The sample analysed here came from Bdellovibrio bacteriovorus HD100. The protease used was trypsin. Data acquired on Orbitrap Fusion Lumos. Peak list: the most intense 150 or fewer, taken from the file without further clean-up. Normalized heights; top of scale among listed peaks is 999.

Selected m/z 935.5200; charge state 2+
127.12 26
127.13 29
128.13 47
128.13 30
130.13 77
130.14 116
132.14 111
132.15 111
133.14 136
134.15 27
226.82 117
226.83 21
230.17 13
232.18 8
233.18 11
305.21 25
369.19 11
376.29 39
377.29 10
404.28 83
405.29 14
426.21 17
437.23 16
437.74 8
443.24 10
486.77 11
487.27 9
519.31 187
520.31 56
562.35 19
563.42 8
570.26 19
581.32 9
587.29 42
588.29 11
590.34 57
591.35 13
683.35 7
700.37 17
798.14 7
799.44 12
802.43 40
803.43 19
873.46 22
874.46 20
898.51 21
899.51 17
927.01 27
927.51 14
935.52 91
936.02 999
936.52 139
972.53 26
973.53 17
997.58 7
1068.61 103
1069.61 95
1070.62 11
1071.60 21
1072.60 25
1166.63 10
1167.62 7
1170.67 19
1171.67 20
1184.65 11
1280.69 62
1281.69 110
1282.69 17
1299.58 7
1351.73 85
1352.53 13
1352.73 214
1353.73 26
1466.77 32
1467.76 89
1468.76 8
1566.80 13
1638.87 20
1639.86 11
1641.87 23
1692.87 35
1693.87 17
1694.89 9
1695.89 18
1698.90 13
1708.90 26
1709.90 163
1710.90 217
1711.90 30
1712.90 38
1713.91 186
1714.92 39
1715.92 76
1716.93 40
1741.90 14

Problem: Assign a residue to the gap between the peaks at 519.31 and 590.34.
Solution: Subtraction gives 71.03, which matches the residue mass of alanine (A) (71.04).

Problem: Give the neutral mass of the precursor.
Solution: 1869.025 Da, i.e. (m/z − 1.00728) × 2.

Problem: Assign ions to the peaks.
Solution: y4 at 443.24 | y6 at 587.29 | y7 at 700.37 | y8 at 799.44 | y9 at 898.51 | y10 at 997.58 | y11 at 1068.61 | y13 at 1280.69 | y14 at 1351.73 | y15 at 1466.77 | b1 at 404.28 | b2 at 519.31 | b3 at 590.34 | b5 at 802.43 | b6 at 873.46 | b7 at 972.53 | b8 at 1071.60 | b9 at 1170.67 | y3-NH3 at 369.19 | y4-NH3 at 426.21 | y6-NH3 at 570.26 | y7-NH3 at 683.35 | a1 at 376.29 | a3 at 562.35 | parent-NH3^2 at 927.01 | parent^2 at 935.52 | int. PDAVVV at 581.32 | cleaved tag at 305.21 | reporter at 127.12 | reporter at 127.13 | reporter at 128.13 | reporter at 128.13 | reporter at 130.13 | reporter at 130.14 | reporter at 132.14 | reporter at 132.15 | reporter at 133.14 | reporter at 134.15 | a1 iso1 at 377.29 | b1 iso1 at 405.29 | b2 iso1 at 520.31 | y6 iso1 at 588.29 | b3 iso1 at 591.35 | b5 iso1 at 803.43 | b6 iso1 at 874.46 | y9 iso1 at 899.51 | parent-NH3^2 iso1 at 927.51 | b7 iso1 at 973.53 | y11 iso1 at 1069.61 | y11 iso2 at 1070.62 | b8 iso1 at 1072.60 | b9 iso1 at 1171.67

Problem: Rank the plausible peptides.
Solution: (+304.21)-VDAPDAVVVIGSGPNR
Probability correct: 0.99